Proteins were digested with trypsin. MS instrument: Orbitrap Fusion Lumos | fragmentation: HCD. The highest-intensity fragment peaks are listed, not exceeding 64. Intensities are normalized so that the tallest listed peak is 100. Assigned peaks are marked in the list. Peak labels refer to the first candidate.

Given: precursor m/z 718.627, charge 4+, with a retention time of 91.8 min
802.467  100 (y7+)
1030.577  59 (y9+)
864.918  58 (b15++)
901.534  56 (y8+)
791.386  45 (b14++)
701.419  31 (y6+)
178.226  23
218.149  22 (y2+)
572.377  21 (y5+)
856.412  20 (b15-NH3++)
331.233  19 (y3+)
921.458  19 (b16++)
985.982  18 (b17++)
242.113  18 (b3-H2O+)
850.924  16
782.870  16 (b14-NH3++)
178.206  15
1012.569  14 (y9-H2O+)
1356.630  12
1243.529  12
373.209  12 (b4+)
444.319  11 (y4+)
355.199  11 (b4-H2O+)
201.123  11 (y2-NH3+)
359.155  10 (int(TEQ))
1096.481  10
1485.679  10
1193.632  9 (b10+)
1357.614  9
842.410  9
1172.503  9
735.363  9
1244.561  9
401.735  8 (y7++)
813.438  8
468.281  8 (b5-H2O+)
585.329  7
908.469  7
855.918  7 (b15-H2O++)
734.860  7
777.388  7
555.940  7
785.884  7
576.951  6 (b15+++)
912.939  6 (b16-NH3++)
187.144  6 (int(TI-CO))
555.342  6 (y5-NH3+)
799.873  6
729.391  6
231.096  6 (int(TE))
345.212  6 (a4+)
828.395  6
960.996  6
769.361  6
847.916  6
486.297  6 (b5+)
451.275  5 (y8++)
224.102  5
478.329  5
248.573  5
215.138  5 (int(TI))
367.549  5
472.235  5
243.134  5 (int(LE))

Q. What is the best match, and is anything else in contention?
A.
  GTTILAK[GG]HAWC[Carbamidomethyl]GGNFLEVTEQILAK [confident]

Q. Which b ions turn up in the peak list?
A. b4, b5, b10, b14, b15, b16 and b17.